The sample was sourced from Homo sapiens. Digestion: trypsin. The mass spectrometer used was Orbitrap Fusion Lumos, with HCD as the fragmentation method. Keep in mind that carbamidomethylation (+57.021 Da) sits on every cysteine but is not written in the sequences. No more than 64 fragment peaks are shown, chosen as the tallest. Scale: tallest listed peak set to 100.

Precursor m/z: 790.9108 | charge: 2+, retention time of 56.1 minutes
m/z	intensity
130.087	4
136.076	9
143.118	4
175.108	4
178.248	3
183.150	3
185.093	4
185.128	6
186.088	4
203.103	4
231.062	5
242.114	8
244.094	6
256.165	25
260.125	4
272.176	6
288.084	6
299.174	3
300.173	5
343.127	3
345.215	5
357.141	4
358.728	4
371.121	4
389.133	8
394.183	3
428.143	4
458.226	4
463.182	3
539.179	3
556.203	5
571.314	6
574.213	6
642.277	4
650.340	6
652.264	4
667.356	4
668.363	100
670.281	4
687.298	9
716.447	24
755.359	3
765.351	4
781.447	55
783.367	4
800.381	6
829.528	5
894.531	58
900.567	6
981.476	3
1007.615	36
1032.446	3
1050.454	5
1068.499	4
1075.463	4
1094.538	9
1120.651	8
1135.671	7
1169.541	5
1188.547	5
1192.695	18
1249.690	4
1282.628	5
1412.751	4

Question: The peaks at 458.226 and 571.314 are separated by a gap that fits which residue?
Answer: Taking the difference yields 113.088, in agreement with leucine or isoleucine (L/I), residue mass 113.084.

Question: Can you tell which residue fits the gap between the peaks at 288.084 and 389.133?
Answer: They sit 101.049 apart, and that matches threonine (T) (residue mass 101.048).

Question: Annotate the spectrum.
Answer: {"y1 +R[Label:13C(6)15N(4)]": 185.128, "y2 +A": 256.165, "y4 +SD": 458.226, "y5 +L": 571.314, "y6 +P": 668.363, "y7 +L": 781.447, "y8 +L": 894.531, "y9 +L": 1007.615, "y10 +Q": 1135.671, "y11 +G": 1192.695, "b2 +DD": 231.062, "b3 +G": 288.084, "b4 +T": 389.133, "b6 +GQ": 574.213, "b7 +L": 687.298, "b8 +L": 800.381, "b4-H2O": 371.121, "b5-H2O": 428.143, "b6-H2O": 556.203, "internal GQ": 186.088, "internal GQL": 299.174}

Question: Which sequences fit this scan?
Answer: DDGTGQLLLPLSDAR[Label:13C(6)15N(4)]
P(correct): 99%
Competing matches: n/a

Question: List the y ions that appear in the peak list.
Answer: y1, y2, y4, y5, y6, y7, y8, y9, y10 and y11.

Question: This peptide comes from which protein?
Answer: Plectin (PLEC, Q15149), residues 4004 to 4018.

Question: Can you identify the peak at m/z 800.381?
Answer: The ion at m/z 800.381 is b8, corresponding to the first 8 residues (DDGTGQLL), charge 1+.